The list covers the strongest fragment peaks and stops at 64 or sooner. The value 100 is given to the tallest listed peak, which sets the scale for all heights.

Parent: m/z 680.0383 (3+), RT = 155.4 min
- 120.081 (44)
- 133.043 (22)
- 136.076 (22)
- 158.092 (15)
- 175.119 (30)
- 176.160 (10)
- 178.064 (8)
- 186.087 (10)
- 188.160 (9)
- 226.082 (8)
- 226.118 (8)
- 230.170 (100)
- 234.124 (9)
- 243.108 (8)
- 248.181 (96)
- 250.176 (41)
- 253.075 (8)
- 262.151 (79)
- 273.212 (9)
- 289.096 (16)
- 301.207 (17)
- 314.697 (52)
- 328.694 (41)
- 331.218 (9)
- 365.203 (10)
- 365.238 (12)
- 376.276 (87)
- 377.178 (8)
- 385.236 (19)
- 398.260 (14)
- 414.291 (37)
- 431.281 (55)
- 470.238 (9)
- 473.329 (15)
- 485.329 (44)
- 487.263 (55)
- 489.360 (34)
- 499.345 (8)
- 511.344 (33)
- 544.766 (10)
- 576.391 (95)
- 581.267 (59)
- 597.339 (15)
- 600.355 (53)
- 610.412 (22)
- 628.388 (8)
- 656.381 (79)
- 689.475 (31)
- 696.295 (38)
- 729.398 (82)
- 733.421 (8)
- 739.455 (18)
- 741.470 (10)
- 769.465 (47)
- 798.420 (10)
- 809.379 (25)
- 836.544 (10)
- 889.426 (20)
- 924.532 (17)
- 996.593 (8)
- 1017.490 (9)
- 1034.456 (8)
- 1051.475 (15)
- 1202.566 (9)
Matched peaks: {"376.276": "y1 +K(tmt)", "489.360": "y2 +I", "576.391": "y3 +S", "689.475": "y4 +I", "836.544": "y5 +F", "301.207": "b1 +(tmt)-A", "414.291": "b2 +I", "485.329": "b3 +A", "600.355": "b4 +N(deam)", "729.398": "b5 +E", "889.426": "b6 +C(cam)", "1017.490": "b7 +Q", "1202.566": "b9 +AN", "273.212": "a1", "120.081": "imm(F)", "133.043": "imm(C(cam))", "230.170": "tag ion"}
Candidates:
  (tmt)-AIAN(deam)EC(cam)QANFISIK(tmt) | 0.99
Modified residues: a TMT 6/10/11-plex tag on the N-terminus, deamidation on N4, carbamidomethylation on C6 and a TMT 6/10/11-plex tag on K14 | Elemental formula: C84[13C]8H150N20[15N]2O27S | Calculated mass: 2037.0971 Da | Precursor error: -2.0 ppm | Intensity explained: 39% | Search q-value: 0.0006 | Organism: Homo sapiens | Measured neutral mass: 2037.093 Da | Residues whose order the peaks leave open: A8-N9

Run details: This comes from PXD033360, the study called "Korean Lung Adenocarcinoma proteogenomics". Sample source (organism): Homo sapiens. Digested with trypsin. The fragmentation method was HCD, and the measurements were made on Q Exactive.